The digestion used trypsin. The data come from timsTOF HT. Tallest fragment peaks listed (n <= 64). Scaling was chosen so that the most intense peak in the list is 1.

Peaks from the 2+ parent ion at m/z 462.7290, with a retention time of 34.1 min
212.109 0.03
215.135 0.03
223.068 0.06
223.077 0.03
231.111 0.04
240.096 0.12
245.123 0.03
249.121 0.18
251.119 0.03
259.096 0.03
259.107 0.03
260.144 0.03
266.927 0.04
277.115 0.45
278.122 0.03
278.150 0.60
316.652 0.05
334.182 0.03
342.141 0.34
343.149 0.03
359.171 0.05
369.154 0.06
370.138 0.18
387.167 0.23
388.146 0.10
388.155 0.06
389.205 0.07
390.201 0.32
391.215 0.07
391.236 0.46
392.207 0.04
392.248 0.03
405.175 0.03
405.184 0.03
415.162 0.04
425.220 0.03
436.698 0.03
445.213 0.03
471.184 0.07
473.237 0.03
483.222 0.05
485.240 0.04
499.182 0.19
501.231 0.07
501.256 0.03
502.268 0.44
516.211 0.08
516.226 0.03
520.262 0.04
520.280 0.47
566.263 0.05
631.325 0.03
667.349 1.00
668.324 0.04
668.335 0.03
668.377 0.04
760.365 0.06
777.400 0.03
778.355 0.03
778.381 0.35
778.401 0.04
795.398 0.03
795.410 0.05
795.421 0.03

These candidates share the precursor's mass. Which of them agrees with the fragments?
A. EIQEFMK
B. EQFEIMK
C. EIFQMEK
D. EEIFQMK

(B)
Ion matches (b and y): 4 for A, 8 for B, 3 for C and 4 for D.

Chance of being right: 99%
Peaks accounted for: 240.096: b2-H2O, 260.144: y2-H2O, 278.150: y2, 334.182: y5²⁺, 387.167: b3-H2O, 388.146: b3-NH3, 389.205: y6-H2O²⁺, 390.201: int. FEI, 391.236: y3, 405.175: b3, 502.268: y4-H2O, 516.211: b4-H2O, 520.280: y4, 667.349: y5, 777.400: y6-H2O, 778.355: b6, 778.381: y6-NH3, 795.410: y6